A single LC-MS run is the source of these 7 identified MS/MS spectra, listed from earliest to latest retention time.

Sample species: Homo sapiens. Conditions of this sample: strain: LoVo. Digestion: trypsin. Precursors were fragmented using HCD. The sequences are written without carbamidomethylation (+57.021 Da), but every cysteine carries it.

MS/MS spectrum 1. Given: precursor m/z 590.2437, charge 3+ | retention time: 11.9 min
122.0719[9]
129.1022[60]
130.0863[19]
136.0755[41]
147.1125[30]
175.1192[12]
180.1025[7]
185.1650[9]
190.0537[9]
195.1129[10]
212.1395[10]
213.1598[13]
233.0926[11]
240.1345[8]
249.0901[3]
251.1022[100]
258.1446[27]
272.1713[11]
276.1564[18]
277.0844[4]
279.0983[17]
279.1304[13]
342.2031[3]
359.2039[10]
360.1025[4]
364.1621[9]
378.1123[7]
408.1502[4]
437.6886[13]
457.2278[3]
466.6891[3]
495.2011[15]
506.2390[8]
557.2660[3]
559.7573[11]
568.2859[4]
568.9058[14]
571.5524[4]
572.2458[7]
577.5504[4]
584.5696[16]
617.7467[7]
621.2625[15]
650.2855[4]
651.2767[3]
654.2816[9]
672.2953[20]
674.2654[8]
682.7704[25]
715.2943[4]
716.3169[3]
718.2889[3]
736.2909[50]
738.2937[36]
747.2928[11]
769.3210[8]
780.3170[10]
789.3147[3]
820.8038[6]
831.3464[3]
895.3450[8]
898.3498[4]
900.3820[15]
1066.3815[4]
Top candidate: KM[+15.9949]EPYDDHSNMEEK
Estimated confidence: very high
Competing matches: -
Backbone bonds with an ion: 7 of 13
Organism: Homo sapiens
Interpreted peaks:
122.0719[9] ?
129.1022[60] y1-18
130.0863[19] y1-17
136.0755[41] immonium Y
147.1125[30] y1
175.1192[12] ?
180.1025[7] ?
185.1650[9] ?
190.0537[9] ?
195.1129[10] ?
212.1395[10] b2-64
213.1598[13] ?
233.0926[11] ?
240.1345[8] ?
249.0901[3] ?
251.1022[100] ?
258.1446[27] y2-18
272.1713[11] ?
276.1564[18] y2
277.0844[4] ?
279.0983[17] ?
279.1304[13] ?
342.2031[3] ?
359.2039[10] ?
360.1025[4] ?
364.1621[9] ?
378.1123[7] ?
408.1502[4] ?
437.6886[13] y7^2+
457.2278[3] ?
466.6891[3] ?
495.2011[15] y8^2+
506.2390[8] ?
557.2660[3] ?
559.7573[11] ?
568.2859[4] ?
568.9058[14] precursor-64^3+
571.5524[4] ?
572.2458[7] ?
577.5504[4] ?
584.5696[16] precursor-17^3+
617.7467[7] ?
621.2625[15] ?
650.2855[4] y5
651.2767[3] ?
654.2816[9] ?
672.2953[20] ?
674.2654[8] b11-17^2+
682.7704[25] b11^2+
715.2943[4] ?
716.3169[3] ?
718.2889[3] ?
736.2909[50] ?
738.2937[36] b12-18^2+
747.2928[11] b12^2+
769.3210[8] ?
780.3170[10] b6
789.3147[3] ?
820.8038[6] y13^2+
831.3464[3] b7-64
895.3450[8] b7
898.3498[4] ?
900.3820[15] ?
1066.3815[4] ?

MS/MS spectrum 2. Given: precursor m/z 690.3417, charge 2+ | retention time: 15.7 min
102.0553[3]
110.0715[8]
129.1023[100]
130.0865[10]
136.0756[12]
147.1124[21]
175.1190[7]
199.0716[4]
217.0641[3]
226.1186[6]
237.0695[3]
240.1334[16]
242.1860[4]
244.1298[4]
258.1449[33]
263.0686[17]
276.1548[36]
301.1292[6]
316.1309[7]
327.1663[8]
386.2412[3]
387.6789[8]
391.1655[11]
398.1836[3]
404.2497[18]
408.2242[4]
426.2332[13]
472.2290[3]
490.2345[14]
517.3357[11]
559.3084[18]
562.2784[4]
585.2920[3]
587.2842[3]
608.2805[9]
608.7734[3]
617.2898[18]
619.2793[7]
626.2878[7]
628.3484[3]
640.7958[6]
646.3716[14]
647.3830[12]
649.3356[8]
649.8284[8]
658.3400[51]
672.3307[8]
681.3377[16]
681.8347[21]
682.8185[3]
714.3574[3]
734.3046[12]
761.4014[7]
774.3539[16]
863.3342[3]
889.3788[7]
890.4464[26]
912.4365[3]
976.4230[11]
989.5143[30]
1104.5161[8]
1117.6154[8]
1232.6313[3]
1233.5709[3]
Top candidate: M[+15.9949]DKVEDELKEK
Estimated confidence: very high
Competing matches: -
Backbone bonds with an ion: 10 of 10
Organism: Homo sapiens
Interpreted peaks:
102.0553[3] immonium E
110.0715[8] ?
129.1023[100] y1-18
130.0865[10] y1-17
136.0756[12] ?
147.1124[21] y1
175.1190[7] ?
199.0716[4] b2-64
217.0641[3] ?
226.1186[6] ?
237.0695[3] ?
240.1334[16] ?
242.1860[4] int. LK
244.1298[4] int. DK
258.1449[33] y2-18
263.0686[17] b2
276.1548[36] y2
301.1292[6] ?
316.1309[7] ?
327.1663[8] b3-64
386.2412[3] y3-18
387.6789[8] ?
391.1655[11] b3
398.1836[3] ?
404.2497[18] y3
408.2242[4] ?
426.2332[13] b4-64
472.2290[3] b4-18
490.2345[14] b4
517.3357[11] y4
559.3084[18] y9^2+
562.2784[4] ?
585.2920[3] ?
587.2842[3] ?
608.2805[9] b10-18^2+
608.7734[3] b10-17^2+
617.2898[18] b10^2+
619.2793[7] b5
626.2878[7] ?
628.3484[3] ?
640.7958[6] ?
646.3716[14] y5
647.3830[12] ?
649.3356[8] ?
649.8284[8] ?
658.3400[51] precursor-64^2+
672.3307[8] ?
681.3377[16] precursor-18^2+
681.8347[21] precursor-17^2+
682.8185[3] ?
714.3574[3] ?
734.3046[12] b6
761.4014[7] y6
774.3539[16] ?
863.3342[3] b7
889.3788[7] ?
890.4464[26] y7
912.4365[3] b8-64
976.4230[11] b8
989.5143[30] y8
1104.5161[8] b9
1117.6154[8] y9
1232.6313[3] y10
1233.5709[3] b10

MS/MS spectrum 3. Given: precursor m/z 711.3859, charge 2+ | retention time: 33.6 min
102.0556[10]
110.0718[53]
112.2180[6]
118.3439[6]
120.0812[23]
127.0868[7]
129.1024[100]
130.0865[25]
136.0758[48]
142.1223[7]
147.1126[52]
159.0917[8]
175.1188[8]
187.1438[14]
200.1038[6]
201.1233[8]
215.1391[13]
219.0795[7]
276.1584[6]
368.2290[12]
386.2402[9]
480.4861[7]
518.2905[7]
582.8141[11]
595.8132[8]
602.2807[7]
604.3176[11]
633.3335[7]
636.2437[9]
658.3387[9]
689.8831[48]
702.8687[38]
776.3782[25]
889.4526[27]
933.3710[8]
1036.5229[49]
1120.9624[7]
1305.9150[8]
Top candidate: [+43.0058]-ITKFIEENKEK
Estimated confidence: very high
Competing matches: -
Backbone bonds with an ion: 8 of 10
Organism: Homo sapiens
Interpreted peaks:
102.0556[10] immonium E
110.0718[53] ?
112.2180[6] ?
118.3439[6] ?
120.0812[23] immonium F
127.0868[7] ?
129.1024[100] a1
130.0865[25] y1-17
136.0758[48] ?
142.1223[7] ?
147.1126[52] y1
159.0917[8] ?
175.1188[8] ?
187.1438[14] ?
200.1038[6] ?
201.1233[8] ?
215.1391[13] ?
219.0795[7] ?
276.1584[6] y2
368.2290[12] b3-18
386.2402[9] b3
480.4861[7] ?
518.2905[7] y4
582.8141[11] y9^2+
595.8132[8] ?
602.2807[7] ?
604.3176[11] ?
633.3335[7] y10^2+
636.2437[9] ?
658.3387[9] ?
689.8831[48] ?
702.8687[38] precursor-17^2+
776.3782[25] y6
889.4526[27] y7
933.3710[8] ?
1036.5229[49] y8
1120.9624[7] ?
1305.9150[8] ?

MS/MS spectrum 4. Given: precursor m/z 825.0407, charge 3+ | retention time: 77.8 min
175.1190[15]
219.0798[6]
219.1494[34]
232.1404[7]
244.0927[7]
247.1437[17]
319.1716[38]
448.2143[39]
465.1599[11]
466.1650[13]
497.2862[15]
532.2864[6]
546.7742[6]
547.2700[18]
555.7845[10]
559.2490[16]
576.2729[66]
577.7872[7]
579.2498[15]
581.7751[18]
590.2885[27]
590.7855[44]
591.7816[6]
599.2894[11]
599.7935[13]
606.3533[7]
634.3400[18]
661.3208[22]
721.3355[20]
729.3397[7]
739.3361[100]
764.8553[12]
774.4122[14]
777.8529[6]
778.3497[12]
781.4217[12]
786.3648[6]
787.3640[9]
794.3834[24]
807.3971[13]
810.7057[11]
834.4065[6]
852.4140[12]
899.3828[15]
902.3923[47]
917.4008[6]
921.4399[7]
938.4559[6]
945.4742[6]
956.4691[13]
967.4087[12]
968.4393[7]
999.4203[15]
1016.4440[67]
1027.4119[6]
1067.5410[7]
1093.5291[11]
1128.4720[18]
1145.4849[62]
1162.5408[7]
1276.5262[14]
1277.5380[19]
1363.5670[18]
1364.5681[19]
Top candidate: FVIHHSMSK[+43.0058]SMENYYQESGR
Estimated confidence: very high
Competing matches: -
Backbone bonds with an ion: 15 of 19
Organism: Homo sapiens
Interpreted peaks:
175.1190[15] y1
219.0798[6] int. SM
219.1494[34] a2
232.1404[7] y2
244.0927[7] int. EN
247.1437[17] b2
319.1716[38] y3
448.2143[39] y4
465.1599[11] ?
466.1650[13] ?
497.2862[15] b4
532.2864[6] ?
546.7742[6] b9-18^2+
547.2700[18] b9-17^2+
555.7845[10] b9^2+
559.2490[16] y5-17
576.2729[66] y5
577.7872[7] ?
579.2498[15] ?
581.7751[18] ?
590.2885[27] b10-18^2+
590.7855[44] b10-17^2+
591.7816[6] ?
599.2894[11] b10^2+
599.7935[13] b10^2+ M+1
606.3533[7] a5
634.3400[18] b5
661.3208[22] ?
721.3355[20] ?
729.3397[7] b12^2+
739.3361[100] y6
764.8553[12] ?
774.4122[14] ?
777.8529[6] ?
778.3497[12] ?
781.4217[12] ?
786.3648[6] b13^2+
787.3640[9] ?
794.3834[24] ?
807.3971[13] ?
810.7057[11] ?
834.4065[6] b7-18
852.4140[12] b7
899.3828[15] ?
902.3923[47] y7
917.4008[6] ?
921.4399[7] b8-18
938.4559[6] ?
945.4742[6] ?
956.4691[13] ?
967.4087[12] ?
968.4393[7] ?
999.4203[15] y8-17
1016.4440[67] y8
1027.4119[6] ?
1067.5410[7] ?
1093.5291[11] b9-17
1128.4720[18] ?
1145.4849[62] y9
1162.5408[7] ?
1276.5262[14] y10
1277.5380[19] y10 M+1
1363.5670[18] y11
1364.5681[19] y11 M+1

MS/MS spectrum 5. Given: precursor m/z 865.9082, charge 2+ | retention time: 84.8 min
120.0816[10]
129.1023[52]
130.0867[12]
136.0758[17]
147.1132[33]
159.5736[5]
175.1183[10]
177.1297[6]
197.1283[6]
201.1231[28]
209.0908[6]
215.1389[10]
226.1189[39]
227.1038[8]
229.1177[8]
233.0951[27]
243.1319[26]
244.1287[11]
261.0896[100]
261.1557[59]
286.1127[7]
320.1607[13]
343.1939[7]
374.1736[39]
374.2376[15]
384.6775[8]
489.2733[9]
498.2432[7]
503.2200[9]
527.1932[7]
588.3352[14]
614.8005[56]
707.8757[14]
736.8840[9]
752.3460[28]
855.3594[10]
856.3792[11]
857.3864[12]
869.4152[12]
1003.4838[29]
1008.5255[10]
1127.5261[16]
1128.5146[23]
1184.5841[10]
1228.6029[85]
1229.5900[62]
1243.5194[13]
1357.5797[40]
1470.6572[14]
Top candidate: MELEPQHYDVDINK
Estimated confidence: very high
Competing matches: -
Backbone bonds with an ion: 9 of 13
Organism: Homo sapiens
Interpreted peaks:
120.0816[10] ?
129.1023[52] y1-18
130.0867[12] y1-17
136.0758[17] immonium Y
147.1132[33] y1
159.5736[5] ?
175.1183[10] ?
177.1297[6] ?
197.1283[6] ?
201.1231[28] int. DI-28
209.0908[6] int. EP-18
215.1389[10] int. EL-28
226.1189[39] int. PQ
227.1038[8] int. EP
229.1177[8] int. DI
233.0951[27] a2
243.1319[26] int. EL
244.1287[11] y2-17
261.0896[100] b2
261.1557[59] y2
286.1127[7] ?
320.1607[13] ?
343.1939[7] ?
374.1736[39] b3
374.2376[15] y3
384.6775[8] ?
489.2733[9] y4
498.2432[7] ?
503.2200[9] b4
527.1932[7] ?
588.3352[14] y5
614.8005[56] y10^2+
707.8757[14] ?
736.8840[9] ?
752.3460[28] ?
855.3594[10] ?
856.3792[11] ?
857.3864[12] precursor-17^2+
869.4152[12] ?
1003.4838[29] y8
1008.5255[10] ?
1127.5261[16] ?
1128.5146[23] ?
1184.5841[10] ?
1228.6029[85] y10
1229.5900[62] ?
1243.5194[13] ?
1357.5797[40] b11
1470.6572[14] b12

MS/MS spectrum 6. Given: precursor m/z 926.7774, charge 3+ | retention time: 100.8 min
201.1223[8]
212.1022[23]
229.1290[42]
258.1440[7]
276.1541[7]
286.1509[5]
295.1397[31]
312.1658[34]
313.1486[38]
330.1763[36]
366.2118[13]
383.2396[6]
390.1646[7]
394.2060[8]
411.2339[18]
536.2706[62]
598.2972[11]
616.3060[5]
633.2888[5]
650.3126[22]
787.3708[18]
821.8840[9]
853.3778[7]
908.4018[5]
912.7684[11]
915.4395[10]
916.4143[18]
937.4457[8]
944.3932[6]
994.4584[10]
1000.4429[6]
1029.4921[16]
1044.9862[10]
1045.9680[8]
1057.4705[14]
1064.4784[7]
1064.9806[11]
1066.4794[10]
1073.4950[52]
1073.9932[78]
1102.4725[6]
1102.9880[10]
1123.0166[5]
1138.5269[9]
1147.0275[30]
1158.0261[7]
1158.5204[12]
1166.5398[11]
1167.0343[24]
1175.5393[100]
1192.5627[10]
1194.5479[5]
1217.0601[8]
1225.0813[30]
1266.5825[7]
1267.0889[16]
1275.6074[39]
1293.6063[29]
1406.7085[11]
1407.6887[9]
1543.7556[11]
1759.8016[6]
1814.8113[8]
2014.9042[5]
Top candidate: [+43.0058]-GKTVGFGTNNSEHITYLEHNPYEK
Estimated confidence: very high
Competing matches: -
Backbone bonds with an ion: 17 of 23
Organism: Homo sapiens
Interpreted peaks:
201.1223[8] int. TV
212.1022[23] b2-17
229.1290[42] b2
258.1440[7] y2-18
276.1541[7] y2
286.1509[5] ?
295.1397[31] ?
312.1658[34] b3-18
313.1486[38] b3-17
330.1763[36] b3
366.2118[13] ?
383.2396[6] ?
390.1646[7] int. PYE
394.2060[8] ?
411.2339[18] b4-18
536.2706[62] y4
598.2972[11] ?
616.3060[5] b6-17
633.2888[5] y5-17
650.3126[22] y5
787.3708[18] y6
821.8840[9] ?
853.3778[7] ?
908.4018[5] ?
912.7684[11] ?
915.4395[10] ?
916.4143[18] y7
937.4457[8] y15^2+
944.3932[6] ?
994.4584[10] y16^2+
1000.4429[6] ?
1029.4921[16] y8
1044.9862[10] y17^2+
1045.9680[8] ?
1057.4705[14] ?
1064.4784[7] y18-18^2+
1064.9806[11] y18-17^2+
1066.4794[10] ?
1073.4950[52] y18^2+
1073.9932[78] y18^2+ M+1
1102.4725[6] ?
1102.9880[10] ?
1123.0166[5] ?
1138.5269[9] ?
1147.0275[30] y19^2+
1158.0261[7] ?
1158.5204[12] ?
1166.5398[11] y20-18^2+
1167.0343[24] y20-17^2+
1175.5393[100] y20^2+
1192.5627[10] y9
1194.5479[5] ?
1217.0601[8] ?
1225.0813[30] y21^2+
1266.5825[7] y22-18^2+
1267.0889[16] y22-17^2+
1275.6074[39] y22^2+
1293.6063[29] y10
1406.7085[11] ?
1407.6887[9] ?
1543.7556[11] y12
1759.8016[6] ?
1814.8113[8] ?
2014.9042[5] ?

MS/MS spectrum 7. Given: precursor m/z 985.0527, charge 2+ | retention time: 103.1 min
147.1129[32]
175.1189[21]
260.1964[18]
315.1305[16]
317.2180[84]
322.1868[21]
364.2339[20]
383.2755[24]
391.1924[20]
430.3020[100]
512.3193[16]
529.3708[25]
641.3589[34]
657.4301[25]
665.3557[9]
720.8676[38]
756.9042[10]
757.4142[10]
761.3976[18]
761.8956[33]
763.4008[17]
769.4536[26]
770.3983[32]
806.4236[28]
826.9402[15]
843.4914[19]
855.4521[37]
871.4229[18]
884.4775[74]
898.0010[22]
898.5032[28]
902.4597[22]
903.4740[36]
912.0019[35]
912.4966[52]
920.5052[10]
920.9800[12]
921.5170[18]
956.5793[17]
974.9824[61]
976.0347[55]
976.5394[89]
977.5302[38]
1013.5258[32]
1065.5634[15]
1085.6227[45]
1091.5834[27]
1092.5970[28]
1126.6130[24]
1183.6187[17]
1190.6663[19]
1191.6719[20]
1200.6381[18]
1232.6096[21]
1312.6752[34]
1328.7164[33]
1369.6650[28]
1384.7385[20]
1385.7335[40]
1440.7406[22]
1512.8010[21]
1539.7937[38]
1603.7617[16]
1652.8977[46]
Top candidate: LLREEKDELGEQVLGLK
Estimated confidence: very high
Competing matches: -
Backbone bonds with an ion: 14 of 16
Organism: Homo sapiens
Interpreted peaks:
147.1129[32] y1
175.1189[21] ?
260.1964[18] y2
315.1305[16] int. GEQ
317.2180[84] y3
322.1868[21] ?
364.2339[20] ?
383.2755[24] b3
391.1924[20] ?
430.3020[100] y4
512.3193[16] b4
529.3708[25] y5
641.3589[34] b5
657.4301[25] y6
665.3557[9] ?
720.8676[38] b12^2+
756.9042[10] ?
757.4142[10] ?
761.3976[18] b13-18^2+
761.8956[33] b13-17^2+
763.4008[17] ?
769.4536[26] b6
770.3983[32] b13^2+
806.4236[28] ?
826.9402[15] b14^2+
843.4914[19] y8
855.4521[37] b15^2+
871.4229[18] ?
884.4775[74] b7
898.0010[22] ?
898.5032[28] ?
902.4597[22] ?
903.4740[36] b16-17^2+
912.0019[35] b16^2+
912.4966[52] b16^2+ M+1
920.5052[10] ?
920.9800[12] ?
921.5170[18] ?
956.5793[17] y9
974.9824[61] ?
976.0347[55] precursor-18^2+
976.5394[89] precursor-17^2+
977.5302[38] ?
1013.5258[32] b8
1065.5634[15] ?
1085.6227[45] y10
1091.5834[27] ?
1092.5970[28] ?
1126.6130[24] b9
1183.6187[17] b10
1190.6663[19] ?
1191.6719[20] ?
1200.6381[18] y11
1232.6096[21] ?
1312.6752[34] b11
1328.7164[33] y12
1369.6650[28] ?
1384.7385[20] ?
1385.7335[40] ?
1440.7406[22] b12
1512.8010[21] ?
1539.7937[38] b13
1603.7617[16] ?
1652.8977[46] b14